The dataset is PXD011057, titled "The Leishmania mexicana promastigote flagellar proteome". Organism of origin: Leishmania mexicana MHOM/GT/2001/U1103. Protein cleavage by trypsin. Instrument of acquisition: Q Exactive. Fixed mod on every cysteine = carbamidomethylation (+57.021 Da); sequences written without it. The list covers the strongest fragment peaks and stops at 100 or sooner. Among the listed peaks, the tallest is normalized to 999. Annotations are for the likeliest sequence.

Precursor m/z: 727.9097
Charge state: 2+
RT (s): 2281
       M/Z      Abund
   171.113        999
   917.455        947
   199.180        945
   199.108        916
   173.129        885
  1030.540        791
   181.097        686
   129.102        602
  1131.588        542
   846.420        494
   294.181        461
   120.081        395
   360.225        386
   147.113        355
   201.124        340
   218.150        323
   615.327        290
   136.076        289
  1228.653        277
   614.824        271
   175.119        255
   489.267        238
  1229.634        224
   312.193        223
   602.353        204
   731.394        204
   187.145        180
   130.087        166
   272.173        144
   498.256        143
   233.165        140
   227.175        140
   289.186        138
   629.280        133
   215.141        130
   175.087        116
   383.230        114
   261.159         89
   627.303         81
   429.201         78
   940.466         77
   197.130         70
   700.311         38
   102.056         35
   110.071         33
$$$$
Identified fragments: 147.113 = y1 +K, 218.150 = y2 +A, 289.186 = y3 +A, 360.225 = y4 +A, 489.267 = y5 +E, 602.353 = y6 +I, 731.394 = y7 +E, 846.420 = y8 +D, 917.455 = y9 +A, 1030.540 = y10 +L, 1131.588 = y11 +T, 1228.653 = y12 +P, 614.824 = y12^2, 227.175 = b2 +LI, 129.102 = y1-H2O, 130.087 = y1-NH3, 201.124 = y2-NH3, 199.180 = a2, 171.113 = int(PT-CO), 181.097 = int(PT-H2O), 187.145 = int(TL-CO), 197.130 = int(TL-H2O), 199.108 = int(PT), 215.141 = int(TL), 294.181 = int(IPT-H2O), 312.193 = int(IPT), 383.230 = int(PTLA), 429.201 = int(LADE), 498.256 = int(PTLAD), 627.303 = int(PTLADE), 102.056 = imm E, 615.327 = y12^2 isotope
Proposed peptide: LIPTLADEIEAAAK
Reliability: very strong, 99%
Calculated monoisotopic mass: 1453.8028 Da
Bonds covered: 12 of 13
Species: Leishmania mexicana
Order taken from the database: none